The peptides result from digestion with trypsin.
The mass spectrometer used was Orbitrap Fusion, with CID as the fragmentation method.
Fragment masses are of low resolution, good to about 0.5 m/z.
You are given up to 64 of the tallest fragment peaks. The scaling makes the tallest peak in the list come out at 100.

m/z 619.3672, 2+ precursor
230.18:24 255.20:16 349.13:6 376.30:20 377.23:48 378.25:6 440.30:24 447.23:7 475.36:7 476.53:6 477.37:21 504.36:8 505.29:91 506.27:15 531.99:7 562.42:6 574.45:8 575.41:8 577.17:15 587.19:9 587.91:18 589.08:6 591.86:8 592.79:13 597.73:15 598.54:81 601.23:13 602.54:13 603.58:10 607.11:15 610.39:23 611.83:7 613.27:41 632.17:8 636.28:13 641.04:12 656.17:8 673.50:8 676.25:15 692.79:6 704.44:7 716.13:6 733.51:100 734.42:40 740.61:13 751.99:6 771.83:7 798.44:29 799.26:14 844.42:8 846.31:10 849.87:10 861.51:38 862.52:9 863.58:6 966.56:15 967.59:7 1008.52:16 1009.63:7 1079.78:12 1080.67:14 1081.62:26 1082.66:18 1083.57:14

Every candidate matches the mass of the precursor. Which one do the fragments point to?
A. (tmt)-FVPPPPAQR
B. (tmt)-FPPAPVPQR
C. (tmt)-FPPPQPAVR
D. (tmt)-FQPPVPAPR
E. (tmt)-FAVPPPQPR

Option: D; peptide: (tmt)-FQPPVPAPR. Count of matched b and y ions: 3 for A, 2 for B, 2 for C, 9 for D and 3 for E.

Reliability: 0.98
Peaks accounted for: 440.30: y4, 636.28: y6 +PV, 733.51: y7 +P, 861.51: y8 +Q, 377.23: b1 +(tmt)-F, 505.29: b2 +Q, 798.44: b5 +PPV, 966.56: b7 +PA, 255.20: y2-NH3, 844.42: y8-NH3, 349.13: a1, 477.37: a2, 574.45: a3, 610.39: parent-H2O^2, 378.25: b1 M+1, 506.27: b2 M+1, 734.42: y7 M+1, 799.26: b5 M+1, 862.52: y8 M+1, 967.59: b7 M+1